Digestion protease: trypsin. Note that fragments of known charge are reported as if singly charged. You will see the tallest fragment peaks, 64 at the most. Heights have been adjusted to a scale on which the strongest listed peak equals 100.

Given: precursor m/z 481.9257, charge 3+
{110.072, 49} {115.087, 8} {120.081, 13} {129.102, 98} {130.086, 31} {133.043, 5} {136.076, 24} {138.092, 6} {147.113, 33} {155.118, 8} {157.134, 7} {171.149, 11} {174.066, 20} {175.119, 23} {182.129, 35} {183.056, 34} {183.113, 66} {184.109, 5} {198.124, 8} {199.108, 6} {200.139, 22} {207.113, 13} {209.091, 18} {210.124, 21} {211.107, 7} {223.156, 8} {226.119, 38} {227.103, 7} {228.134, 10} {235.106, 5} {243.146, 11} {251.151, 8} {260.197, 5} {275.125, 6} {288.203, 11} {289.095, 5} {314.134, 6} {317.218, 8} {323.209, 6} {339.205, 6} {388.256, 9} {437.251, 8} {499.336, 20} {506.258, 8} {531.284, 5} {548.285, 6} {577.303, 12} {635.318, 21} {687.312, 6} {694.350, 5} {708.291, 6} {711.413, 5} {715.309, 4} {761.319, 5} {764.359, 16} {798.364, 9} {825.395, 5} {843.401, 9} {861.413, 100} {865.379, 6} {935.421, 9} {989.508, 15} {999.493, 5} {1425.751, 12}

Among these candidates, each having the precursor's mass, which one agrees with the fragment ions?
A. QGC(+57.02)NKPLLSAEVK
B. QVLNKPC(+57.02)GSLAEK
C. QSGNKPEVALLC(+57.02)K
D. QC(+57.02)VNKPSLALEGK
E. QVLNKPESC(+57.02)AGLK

The answer is QVLNKPESC(+57.02)AGLK, option E.

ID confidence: high
Identified fragments: 861.413 [y8] | 129.102 [y1-H2O] | 147.113 [y1] | 130.086 [y1-NH3] | 200.139 [a2] | 210.124 [b2-H2O] | 635.318 [y6] | 764.359 [y7] | 989.508 [y9] | 228.134 [b2] | 843.401 [y8-H2O] | 388.256 [y4] | 317.218 [y3] | 437.251 [b4-H2O] | 211.107 [b2-NH3] | 323.209 [b3-H2O] | 314.134 [int(PES)] | 548.285 [y5] | 260.197 [y2] | 133.043 [imm. C(cam)] | 289.095 [int(C(+57.02)AG)]